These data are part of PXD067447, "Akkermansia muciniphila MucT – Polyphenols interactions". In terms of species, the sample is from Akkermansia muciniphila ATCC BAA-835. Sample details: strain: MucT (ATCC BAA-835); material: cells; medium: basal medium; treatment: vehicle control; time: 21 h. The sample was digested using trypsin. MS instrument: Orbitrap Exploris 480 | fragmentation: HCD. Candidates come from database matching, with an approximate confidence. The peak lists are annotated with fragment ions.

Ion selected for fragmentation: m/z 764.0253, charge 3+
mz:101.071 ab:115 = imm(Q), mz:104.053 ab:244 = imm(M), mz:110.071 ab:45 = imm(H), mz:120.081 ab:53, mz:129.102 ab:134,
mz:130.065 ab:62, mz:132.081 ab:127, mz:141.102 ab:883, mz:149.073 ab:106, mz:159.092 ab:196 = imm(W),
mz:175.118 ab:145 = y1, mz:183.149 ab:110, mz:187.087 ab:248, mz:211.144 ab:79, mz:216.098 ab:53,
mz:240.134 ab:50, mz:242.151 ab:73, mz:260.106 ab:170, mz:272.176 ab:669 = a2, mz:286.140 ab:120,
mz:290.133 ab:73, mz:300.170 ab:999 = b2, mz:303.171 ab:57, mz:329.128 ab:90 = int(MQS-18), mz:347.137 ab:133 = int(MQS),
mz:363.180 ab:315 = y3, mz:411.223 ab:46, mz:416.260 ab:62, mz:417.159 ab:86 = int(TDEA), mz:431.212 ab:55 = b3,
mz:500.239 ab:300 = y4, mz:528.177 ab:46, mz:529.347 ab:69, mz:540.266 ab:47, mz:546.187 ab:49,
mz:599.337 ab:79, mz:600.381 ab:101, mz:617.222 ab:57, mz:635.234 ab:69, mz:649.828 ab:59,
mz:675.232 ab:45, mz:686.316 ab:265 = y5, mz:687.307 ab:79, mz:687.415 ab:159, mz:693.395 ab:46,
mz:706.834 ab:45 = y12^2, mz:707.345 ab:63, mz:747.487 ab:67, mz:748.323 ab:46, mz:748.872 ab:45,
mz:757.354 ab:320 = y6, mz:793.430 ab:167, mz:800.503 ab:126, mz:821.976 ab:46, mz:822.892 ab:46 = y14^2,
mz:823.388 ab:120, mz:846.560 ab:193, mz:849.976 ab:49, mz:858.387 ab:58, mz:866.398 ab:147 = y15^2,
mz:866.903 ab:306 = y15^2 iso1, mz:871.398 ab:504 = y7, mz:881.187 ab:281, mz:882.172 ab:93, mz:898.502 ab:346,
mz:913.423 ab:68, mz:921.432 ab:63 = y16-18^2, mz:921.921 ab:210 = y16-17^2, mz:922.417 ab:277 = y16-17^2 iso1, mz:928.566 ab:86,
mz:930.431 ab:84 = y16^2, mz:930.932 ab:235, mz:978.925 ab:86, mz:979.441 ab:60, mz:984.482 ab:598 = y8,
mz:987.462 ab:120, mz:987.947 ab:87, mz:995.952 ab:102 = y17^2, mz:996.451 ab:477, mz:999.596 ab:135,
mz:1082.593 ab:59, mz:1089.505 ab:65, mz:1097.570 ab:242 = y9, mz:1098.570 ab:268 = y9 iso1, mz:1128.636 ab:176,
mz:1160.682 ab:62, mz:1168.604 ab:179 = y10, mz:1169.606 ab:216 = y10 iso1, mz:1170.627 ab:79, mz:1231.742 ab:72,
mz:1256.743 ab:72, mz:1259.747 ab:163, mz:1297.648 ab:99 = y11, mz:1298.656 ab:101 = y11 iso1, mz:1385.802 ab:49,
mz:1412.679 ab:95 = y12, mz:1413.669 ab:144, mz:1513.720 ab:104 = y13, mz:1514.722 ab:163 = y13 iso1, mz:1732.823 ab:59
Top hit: LWMQSMTDEAILNAWHGMR (firm)
Mods: none
Formula: C100H152N28O28S3
Monoisotopic mass: 2289.0493 Da
Matched intensity: 51%
Cleavages seen: 16 of 18
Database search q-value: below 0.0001
Organism: Akkermansia muciniphila
Neutral mass: 2289.054 Da
Further peaks fit a co-eluting peptide: GDIQPGIRLPLVPLAEEKEAQLSALLQR [z=4] - b3 286.140, y3 416.260, y4 529.347, y5 600.381, y6 687.415, y7 800.503, y9 999.596, y10 1128.636, b11 1160.682, b12 1259.747